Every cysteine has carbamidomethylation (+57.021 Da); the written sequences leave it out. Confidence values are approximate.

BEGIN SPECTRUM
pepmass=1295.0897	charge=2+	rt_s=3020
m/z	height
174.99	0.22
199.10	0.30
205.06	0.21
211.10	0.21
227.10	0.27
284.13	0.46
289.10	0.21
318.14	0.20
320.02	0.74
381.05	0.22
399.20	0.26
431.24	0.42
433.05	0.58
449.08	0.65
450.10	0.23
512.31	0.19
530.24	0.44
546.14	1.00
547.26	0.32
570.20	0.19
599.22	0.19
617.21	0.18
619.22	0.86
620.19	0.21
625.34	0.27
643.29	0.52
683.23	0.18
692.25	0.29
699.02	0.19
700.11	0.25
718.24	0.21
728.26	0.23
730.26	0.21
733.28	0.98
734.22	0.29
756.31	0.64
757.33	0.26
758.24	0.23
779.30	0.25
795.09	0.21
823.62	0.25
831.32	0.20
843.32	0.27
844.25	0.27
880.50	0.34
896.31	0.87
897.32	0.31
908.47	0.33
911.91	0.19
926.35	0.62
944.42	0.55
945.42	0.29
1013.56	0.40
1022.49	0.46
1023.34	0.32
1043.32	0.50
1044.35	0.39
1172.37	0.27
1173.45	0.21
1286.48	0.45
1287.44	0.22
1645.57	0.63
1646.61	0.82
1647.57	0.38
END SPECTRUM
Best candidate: ILGM(ox)DPLSTPFDNEFYNGLCNR
Certainty: moderate, 80%
Runners-up: ILGMDP(ox)LSTPFDNEFYNGLCNR, very low, 20%
Localization is not certain.
Taxon: Homo sapiens | Observed mass: 2588.165 Da
Ion assignments for the leading candidate: 174.99 is y1, 199.10 is a2, 227.10 is b2, 284.13 is b3, 289.10 is y2, 431.24 is b4, 449.08 is y3, 450.10 is y3+i, 546.14 is b5, 547.26 is b5+i, 619.22 is y5, 620.19 is y5+i, 625.34 is b6-H2O, 643.29 is b6, 692.25 is y11-H2O(2+), 728.26 is a7, 733.28 is y6, 734.22 is y6+i, 756.31 is b7, 757.33 is b7+i, 823.62 is y13(2+), 843.32 is b8, 896.31 is y7, 897.32 is y7+i, 926.35 is b9-H2O, 944.42 is b9, 945.42 is b9+i, 1022.49 is y17(2+), 1043.32 is y8, 1044.35 is y8+i, 1172.37 is y9, 1173.45 is y9+i, 1645.57 is y13

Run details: This sample is of Homo sapiens origin. Recorded for this sample: material: frozen kidney biopsy tissue; extract: IgG co-immunoprecipitation (protein G beads). The proteins were cleaved with trypsin. The spectra come from Orbitrap Fusion Lumos, and fragmentation was by HCD. The fragment scans are low resolution (about ±0.5 m/z).